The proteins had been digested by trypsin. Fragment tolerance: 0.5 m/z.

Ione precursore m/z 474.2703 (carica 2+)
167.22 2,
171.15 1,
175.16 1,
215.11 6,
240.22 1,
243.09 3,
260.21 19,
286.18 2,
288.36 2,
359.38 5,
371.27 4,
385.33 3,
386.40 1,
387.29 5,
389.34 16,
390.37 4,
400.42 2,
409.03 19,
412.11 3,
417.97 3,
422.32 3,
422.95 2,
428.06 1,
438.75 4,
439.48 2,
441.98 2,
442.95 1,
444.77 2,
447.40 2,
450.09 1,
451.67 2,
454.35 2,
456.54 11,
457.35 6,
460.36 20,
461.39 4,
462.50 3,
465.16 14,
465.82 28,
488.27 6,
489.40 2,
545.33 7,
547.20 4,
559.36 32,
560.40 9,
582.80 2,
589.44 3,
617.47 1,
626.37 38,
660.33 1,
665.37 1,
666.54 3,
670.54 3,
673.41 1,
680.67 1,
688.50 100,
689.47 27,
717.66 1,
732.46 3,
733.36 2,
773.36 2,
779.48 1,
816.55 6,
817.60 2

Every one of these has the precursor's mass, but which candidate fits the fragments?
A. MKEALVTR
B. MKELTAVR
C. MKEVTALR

(C)
Tally of matched b and y ions: 11 for A, 9 for B and 15 for C.

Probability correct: 99%
Peak identities: 243.09 b2-NH3, 260.21 b2, 359.38 y3, 371.27 b3-H2O, 389.34 b3, 390.37 b3 iso1, 409.03 y7^2, 460.36 y4, 461.39 y4 iso1, 465.16 p-H2O^2, 488.27 b4, 489.40 b4 iso1, 559.36 y5, 560.40 y5 iso1, 589.44 b5, 670.54 y6-H2O, 688.50 y6, 689.47 y6 iso1, 816.55 y7, 817.60 y7 iso1